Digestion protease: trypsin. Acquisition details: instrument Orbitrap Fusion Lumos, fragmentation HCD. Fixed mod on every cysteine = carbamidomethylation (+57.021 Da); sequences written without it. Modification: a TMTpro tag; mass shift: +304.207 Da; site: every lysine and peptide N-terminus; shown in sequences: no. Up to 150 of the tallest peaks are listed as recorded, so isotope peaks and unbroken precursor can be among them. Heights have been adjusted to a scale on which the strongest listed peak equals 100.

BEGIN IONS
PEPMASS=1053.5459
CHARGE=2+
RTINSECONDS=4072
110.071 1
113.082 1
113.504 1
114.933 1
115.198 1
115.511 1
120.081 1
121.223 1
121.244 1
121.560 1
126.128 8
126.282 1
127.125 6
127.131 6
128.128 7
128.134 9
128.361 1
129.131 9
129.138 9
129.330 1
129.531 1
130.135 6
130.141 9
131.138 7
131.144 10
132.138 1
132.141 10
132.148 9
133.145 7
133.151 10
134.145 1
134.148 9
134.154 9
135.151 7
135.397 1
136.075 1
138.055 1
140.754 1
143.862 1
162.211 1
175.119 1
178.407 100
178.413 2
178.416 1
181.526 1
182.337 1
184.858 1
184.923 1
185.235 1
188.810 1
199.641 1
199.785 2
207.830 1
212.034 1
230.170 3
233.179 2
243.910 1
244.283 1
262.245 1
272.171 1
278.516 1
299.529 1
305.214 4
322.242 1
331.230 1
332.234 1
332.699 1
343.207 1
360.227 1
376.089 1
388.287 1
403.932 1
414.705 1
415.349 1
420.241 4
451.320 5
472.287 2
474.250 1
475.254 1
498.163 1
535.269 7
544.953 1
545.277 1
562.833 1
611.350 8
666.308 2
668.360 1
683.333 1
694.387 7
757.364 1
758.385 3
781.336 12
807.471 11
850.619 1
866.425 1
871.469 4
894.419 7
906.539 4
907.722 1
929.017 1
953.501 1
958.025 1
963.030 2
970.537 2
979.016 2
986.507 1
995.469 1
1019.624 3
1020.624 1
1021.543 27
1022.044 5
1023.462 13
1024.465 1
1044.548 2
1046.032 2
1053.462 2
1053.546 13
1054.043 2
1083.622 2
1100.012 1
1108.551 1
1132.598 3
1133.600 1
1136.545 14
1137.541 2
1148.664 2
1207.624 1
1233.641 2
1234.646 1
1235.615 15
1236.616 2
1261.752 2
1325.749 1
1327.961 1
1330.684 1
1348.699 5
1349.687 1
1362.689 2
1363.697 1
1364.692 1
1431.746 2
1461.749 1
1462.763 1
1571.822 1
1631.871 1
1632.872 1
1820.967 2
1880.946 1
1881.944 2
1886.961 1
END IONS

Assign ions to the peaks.
126.128 is reporter ion | 127.125 is reporter ion | 127.131 is reporter ion | 128.128 is reporter ion | 128.134 is reporter ion | 129.131 is reporter ion | 129.138 is reporter ion | 130.135 is reporter ion | 130.141 is reporter ion | 131.138 is reporter ion | 131.144 is reporter ion | 132.138 is reporter ion | 132.141 is reporter ion | 132.148 is reporter ion | 133.145 is reporter ion | 133.151 is reporter ion | 134.145 is reporter ion | 134.148 is reporter ion | 134.154 is reporter ion | 135.151 is reporter ion | 305.214 is cleaved tag | 420.241 is b1 | 451.320 is y1 | 535.269 is b2 | 611.350 is y2 | 666.308 is b3 | 694.387 is y3-CH4SO | 758.385 is y3 | 781.336 is b4 | 807.471 is y4-CH4SO | 866.425 is a5 | 871.469 is y4 | 894.419 is b5 | 906.539 is y5-CH4SO | 970.537 is y5 | 995.469 is a6 | 1019.624 is y6-CH4SO | 1020.624 is y6-CH4SO 13C | 1021.543 is parent-CH4SO^2 | 1022.044 is parent-CH4SO^2 13C | 1023.462 is b6 | 1024.465 is b6 13C | 1053.546 is parent^2 | 1054.043 is parent^2 13C | 1083.622 is y6 | 1108.551 is a7 | 1136.545 is b7 | 1137.541 is b7 13C | 1148.664 is y7-CH4SO | 1207.624 is a8 | 1235.615 is b8 | 1236.616 is b8 13C | 1261.752 is y8-CH4SO | 1325.749 is y8 | 1330.684 is b9-H2O | 1348.699 is b9 | 1571.822 is y10

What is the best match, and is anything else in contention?
DDMDLELVLM[Oxidation]CK
Match confidence: 99%
Close rivals: none